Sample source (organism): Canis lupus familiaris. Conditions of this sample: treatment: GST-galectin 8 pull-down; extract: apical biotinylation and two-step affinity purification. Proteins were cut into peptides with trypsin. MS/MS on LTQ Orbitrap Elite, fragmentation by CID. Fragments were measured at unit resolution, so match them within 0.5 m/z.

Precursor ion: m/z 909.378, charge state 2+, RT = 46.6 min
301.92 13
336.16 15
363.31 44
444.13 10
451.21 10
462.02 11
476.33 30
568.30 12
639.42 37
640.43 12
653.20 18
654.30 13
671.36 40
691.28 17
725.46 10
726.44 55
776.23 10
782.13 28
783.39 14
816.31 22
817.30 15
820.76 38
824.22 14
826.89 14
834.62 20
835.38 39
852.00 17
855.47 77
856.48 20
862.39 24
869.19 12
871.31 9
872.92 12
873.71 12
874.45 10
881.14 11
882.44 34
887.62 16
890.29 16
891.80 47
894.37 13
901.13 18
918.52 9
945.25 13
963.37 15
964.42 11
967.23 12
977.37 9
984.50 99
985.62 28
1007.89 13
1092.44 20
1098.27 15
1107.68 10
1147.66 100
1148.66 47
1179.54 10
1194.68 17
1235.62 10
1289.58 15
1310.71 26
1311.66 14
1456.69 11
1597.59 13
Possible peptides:
1. GYGDDYYEESYLSTR 0.99
Mods: none | Calculated mass: 1816.7428 Da | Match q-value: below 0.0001 | Protein match: Emerin (EMD, A0A8P0TKG1) | Location: 209-223 | Observed mass: 1816.741 Da
Peak annotations: 363.31 (y3); 476.33 (y4); 639.42 (y5); 726.44 (y6); 855.47 (y7); 984.50 (y8); 1147.66 (y9); 1310.71 (y10); 1597.59 (y13); 881.14 (y14 2+); 671.36 (b6); 963.37 (b8); 1092.44 (b9); 1179.54 (b10); 653.20 (b6-H2O); 816.31 (b7-H2O); 640.43 (y5 13C); 856.48 (y7 13C); 964.42 (b8 13C); 985.62 (y8 13C); 1148.66 (y9 13C); 1311.66 (y10 13C)